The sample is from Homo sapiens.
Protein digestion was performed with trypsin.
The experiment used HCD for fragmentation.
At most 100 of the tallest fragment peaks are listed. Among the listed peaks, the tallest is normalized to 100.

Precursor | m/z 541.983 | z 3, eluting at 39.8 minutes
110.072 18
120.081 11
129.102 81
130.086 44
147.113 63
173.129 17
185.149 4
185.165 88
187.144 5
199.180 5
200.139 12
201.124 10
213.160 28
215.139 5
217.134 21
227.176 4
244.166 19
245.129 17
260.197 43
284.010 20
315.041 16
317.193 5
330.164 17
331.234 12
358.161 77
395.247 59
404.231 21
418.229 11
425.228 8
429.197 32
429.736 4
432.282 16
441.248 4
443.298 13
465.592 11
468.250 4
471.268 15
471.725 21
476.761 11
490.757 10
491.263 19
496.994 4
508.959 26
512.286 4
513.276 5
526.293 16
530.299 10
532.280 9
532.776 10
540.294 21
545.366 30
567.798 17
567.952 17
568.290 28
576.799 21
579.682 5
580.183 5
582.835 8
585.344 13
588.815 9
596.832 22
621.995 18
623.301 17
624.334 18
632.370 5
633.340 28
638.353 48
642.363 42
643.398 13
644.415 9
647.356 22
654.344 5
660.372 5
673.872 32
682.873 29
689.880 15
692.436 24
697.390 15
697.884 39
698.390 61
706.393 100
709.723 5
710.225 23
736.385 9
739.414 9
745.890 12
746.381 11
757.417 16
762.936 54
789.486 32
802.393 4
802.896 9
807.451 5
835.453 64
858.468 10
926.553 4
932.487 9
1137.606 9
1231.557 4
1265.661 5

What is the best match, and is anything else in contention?
* VLQNSRHPFLTALK [99%]

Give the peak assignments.
147.11 [y1]; 260.20 [y2]; 331.23 [y3]; 432.28 [y4]; 545.37 [y5]; 692.44 [y6]; 789.49 [y7]; 395.25 [y7^2+]; 926.55 [y8]; 585.34 [y10^2+]; 642.36 [y11^2+]; 706.39 [y12^2+]; 471.27 [y12^3+]; 762.94 [y13^2+]; 508.96 [y13^3+]; 213.16 [b2]; 698.39 [b6]; 835.45 [b7]; 418.23 [b7^2+]; 540.29 [b9^2+]; 596.83 [b10^2+]; 647.36 [b11^2+]; 682.87 [b12^2+]; 739.41 [b13^2+]; 129.10 [y1-H2O]; 130.09 [y1-NH3]; 697.39 [y12-H2O^2+]; 697.88 [y12-NH3^2+]; 638.35 [b11-H2O^2+]; 673.87 [b12-H2O^2+]; 185.17 [a2]; 187.14 [internal-LT-CO]; 215.14 [internal-LT]; 217.13 [internal-PF-CO]; 245.13 [internal-PF]; 530.30 [internal-PFLTA]; 110.07 [immonium H]; 120.08 [immonium F]